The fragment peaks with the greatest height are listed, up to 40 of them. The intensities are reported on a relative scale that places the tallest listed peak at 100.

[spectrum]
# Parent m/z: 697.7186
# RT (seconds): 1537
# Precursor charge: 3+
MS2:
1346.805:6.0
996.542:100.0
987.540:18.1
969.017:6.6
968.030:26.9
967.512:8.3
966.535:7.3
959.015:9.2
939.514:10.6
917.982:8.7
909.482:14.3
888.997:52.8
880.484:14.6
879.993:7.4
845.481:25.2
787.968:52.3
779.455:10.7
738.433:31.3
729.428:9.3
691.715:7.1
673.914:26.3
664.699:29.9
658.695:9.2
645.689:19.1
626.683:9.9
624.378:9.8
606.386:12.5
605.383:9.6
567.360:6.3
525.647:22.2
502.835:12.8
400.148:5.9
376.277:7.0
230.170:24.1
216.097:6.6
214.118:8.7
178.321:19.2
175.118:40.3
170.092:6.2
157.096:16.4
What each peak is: 157.096 (b2); 175.118 (y1); 214.118 (b3); 216.097 (int(GGT)); 230.170 (tag ion); 502.835 (y4(2+)); 567.360 (y5(2+)); 624.378 (y6(2+)); 626.683 (y12(3+)); 645.689 (y13(3+)); 664.699 (y14(3+)); 673.914 (y7(2+)); 691.715 (precursor-18(3+)); 729.428 (y8-18(2+)); 738.433 (y8(2+)); 779.455 (y9-17(2+)); 787.968 (y9(2+)); 845.481 (y10(2+)); 879.993 (y11-18(2+)); 880.484 (y11-17(2+)); 888.997 (y11(2+)); 939.514 (y12(2+)); 959.015 (b14(2+)); 968.030 (y13(2+)); 987.540 (y14-18(2+)); 996.542 (y14(2+)); 1346.805 (y7)
Sequence: VGGTSDVEVNEK[+229.1629]K[+229.1629]DR
Conf.: 99%
Alternatives: none
Monoisotopic mass: 2090.1373 Da
Share of listed intensity explained: 81%
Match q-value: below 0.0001
Taxon: Homo sapiens
Residues the ladder does not order: K12-D14

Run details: Taxon: Homo sapiens. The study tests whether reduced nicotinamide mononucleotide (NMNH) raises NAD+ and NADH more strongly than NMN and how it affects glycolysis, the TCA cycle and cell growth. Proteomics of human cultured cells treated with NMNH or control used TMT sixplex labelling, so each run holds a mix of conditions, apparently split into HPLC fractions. Recorded for this sample: material: cultured cells. Enzymatic digestion was performed using trypsin. Run on Orbitrap Fusion Lumos, fragmented with HCD.